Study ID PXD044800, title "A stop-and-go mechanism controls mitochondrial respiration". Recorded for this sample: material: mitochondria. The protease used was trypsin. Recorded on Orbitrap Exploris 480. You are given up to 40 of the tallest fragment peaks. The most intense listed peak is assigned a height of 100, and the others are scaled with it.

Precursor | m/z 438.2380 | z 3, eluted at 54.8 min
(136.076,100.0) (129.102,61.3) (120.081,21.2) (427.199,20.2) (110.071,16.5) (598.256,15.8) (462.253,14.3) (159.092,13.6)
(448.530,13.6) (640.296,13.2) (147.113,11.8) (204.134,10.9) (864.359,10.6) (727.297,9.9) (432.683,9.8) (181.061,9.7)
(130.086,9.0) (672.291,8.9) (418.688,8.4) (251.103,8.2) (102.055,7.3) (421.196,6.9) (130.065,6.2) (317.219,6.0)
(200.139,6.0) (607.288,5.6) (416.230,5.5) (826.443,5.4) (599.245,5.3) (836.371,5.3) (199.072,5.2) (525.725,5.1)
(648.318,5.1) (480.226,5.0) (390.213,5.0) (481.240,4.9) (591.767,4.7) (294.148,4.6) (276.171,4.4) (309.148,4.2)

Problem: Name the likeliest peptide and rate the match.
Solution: FKNPSN(+0.98)GHIIGK
Estimated probability: 0.90

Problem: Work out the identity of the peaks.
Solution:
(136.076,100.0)[n/a] (129.102,61.3)[y(1)-H2O] (120.081,21.2)[imm F] (427.199,20.2)[n/a] (110.071,16.5)[imm H] (598.256,15.8)[n/a] (462.253,14.3)[y(9)++] (159.092,13.6)[n/a]
(448.530,13.6)[n/a] (640.296,13.2)[n/a] (147.113,11.8)[y(1)] (204.134,10.9)[y(2)] (864.359,10.6)[n/a] (727.297,9.9)[n/a] (432.683,9.8)[n/a] (181.061,9.7)[n/a]
(130.086,9.0)[y(1)-NH3] (672.291,8.9)[n/a] (418.688,8.4)[n/a] (251.103,8.2)[n/a] (102.055,7.3)[n/a] (421.196,6.9)[n/a] (130.065,6.2)[n/a] (317.219,6.0)[y(3)]
(200.139,6.0)[n/a] (607.288,5.6)[internal PSN(+0.98)GHI] (416.230,5.5)[n/a] (826.443,5.4)[y(8)] (599.245,5.3)[n/a] (836.371,5.3)[n/a] (199.072,5.2)[n/a] (525.725,5.1)[n/a]
(648.318,5.1)[n/a] (480.226,5.0)[n/a] (390.213,5.0)[b(3)] (481.240,4.9)[n/a] (591.767,4.7)[n/a] (294.148,4.6)[n/a] (276.171,4.4)[b(2)] (309.148,4.2)[n/a]

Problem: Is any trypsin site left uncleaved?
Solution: Number missed: 1, directly after K2.

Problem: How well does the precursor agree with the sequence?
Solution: The theoretical value, m/z 438.2385, yields a relative error of -1.0 ppm.

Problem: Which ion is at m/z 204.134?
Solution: m/z 204.134 is labelled y(2), which refers to the last 2 residues (GK), charge 1+.

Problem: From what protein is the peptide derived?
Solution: Small ribosomal subunit protein mS23 (RSM25, P40496), residues 48 to 59.